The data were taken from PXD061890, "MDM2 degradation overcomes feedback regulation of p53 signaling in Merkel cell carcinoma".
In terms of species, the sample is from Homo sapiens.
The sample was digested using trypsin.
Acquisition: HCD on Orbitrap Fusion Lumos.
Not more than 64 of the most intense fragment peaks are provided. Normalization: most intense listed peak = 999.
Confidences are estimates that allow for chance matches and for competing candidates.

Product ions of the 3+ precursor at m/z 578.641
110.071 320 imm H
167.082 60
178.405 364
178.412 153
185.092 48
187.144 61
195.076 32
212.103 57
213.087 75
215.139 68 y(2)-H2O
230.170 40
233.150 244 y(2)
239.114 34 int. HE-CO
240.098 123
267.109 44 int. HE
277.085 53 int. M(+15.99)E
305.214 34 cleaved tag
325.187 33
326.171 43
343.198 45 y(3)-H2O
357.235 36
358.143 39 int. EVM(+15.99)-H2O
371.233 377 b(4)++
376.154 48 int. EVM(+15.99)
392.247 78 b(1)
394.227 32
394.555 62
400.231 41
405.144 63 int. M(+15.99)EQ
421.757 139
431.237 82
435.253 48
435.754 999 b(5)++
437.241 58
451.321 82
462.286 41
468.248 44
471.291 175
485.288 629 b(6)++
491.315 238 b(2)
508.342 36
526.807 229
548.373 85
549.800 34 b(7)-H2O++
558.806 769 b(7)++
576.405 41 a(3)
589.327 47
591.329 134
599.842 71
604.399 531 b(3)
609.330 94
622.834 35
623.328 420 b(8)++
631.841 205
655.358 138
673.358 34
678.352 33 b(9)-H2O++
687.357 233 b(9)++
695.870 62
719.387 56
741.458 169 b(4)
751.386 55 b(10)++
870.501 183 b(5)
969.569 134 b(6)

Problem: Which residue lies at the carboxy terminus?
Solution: L/I, leucine or isoleucine.

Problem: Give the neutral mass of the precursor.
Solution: In daltons, 1732.901, from (m/z − 1.00728) × 3.

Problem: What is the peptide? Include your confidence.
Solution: (+304.21)-SVLHEVM(+15.99)EQQTL
Posterior probability: 99%
Alternative assignments: none in contention

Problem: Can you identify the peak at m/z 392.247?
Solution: The ion b(1) accounts for m/z 392.247: the first residue (S), charge 1+.

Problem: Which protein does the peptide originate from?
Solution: DNA replication licensing factor MCM4 (MCM4, P33991), residues 585 to 596.

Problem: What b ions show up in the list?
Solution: b1, b2, b3, b4, b5, b6, b7, b8, b9 and b10.